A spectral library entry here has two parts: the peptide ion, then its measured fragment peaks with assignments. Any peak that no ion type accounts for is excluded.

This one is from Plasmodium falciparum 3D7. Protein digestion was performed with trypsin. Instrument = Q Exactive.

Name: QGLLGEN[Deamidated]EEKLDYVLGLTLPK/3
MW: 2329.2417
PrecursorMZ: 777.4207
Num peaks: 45
168.077 136 b2-H2O
171.113 60 internal GL
186.087 223 b2
215.139 38 internal LT
217.082 39 internal EN[Deamidated]-CO
226.155 202 y2-H2O
240.134 118 internal EK-H2O
244.165 999 y2
245.076 53 internal EN[Deamidated]
251.102 48 internal DY-CO
258.145 45 internal EK
271.176 46 a3
279.097 49 internal DY
281.161 115 b3-H2O
284.197 36 internal GLL
299.171 464 b3
339.239 32 y3-H2O
357.249 144 y3
374.119 68 internal EN[Deamidated]E
378.166 46 internal DYV
385.244 68 internal LGLT
392.180 41 internal LDY
394.245 81 b4-H2O
452.250 76 b5-NH3
458.297 103 y4
491.250 33 internal LDYV
502.215 39 internal N[Deamidated]EEK
571.381 33 y5
580.309 70 b6-H2O
628.402 280 y6
695.335 89 b7-H2O
741.486 241 y7
824.377 56 b8-H2O
840.554 120 y8
953.422 64 b9-H2O
1003.618 111 y9
1081.520 36 b10-H2O
1118.645 151 y10
1231.730 105 y11
1309.621 36 b12-H2O
1310.612 90 b12-NH3
1359.827 61 y12
1732.936 58 y15
1919.000 92 y17
2032.084 52 y18
Conf.: 0.85

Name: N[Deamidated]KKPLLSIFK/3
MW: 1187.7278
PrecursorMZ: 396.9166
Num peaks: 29
84.081 702 immonium K-NH3
86.097 999 immonium L/I
88.040 35 a1
101.108 33 immonium K
120.081 501 immonium F
129.102 706 y1-H2O
130.086 213 y1-NH3
147.113 285 y1
173.128 158 internal LS-CO
183.113 21 internal LS-H2O
201.123 150 internal LS
226.118 63 b2-H2O
244.129 59 b2
257.197 27 internal KK
276.170 59 y2-H2O
294.181 413 y2
324.228 21 internal PLL
339.239 33 internal KPL
354.214 27 b3-H2O
372.224 28 b3
407.265 49 y3
467.334 30 internal KKPL
494.298 218 y4
554.366 141 a5
564.352 19 b5-H2O
582.362 29 b5
607.381 59 y5
782.477 18 b7
817.518 32 y7
Conf.: 0.99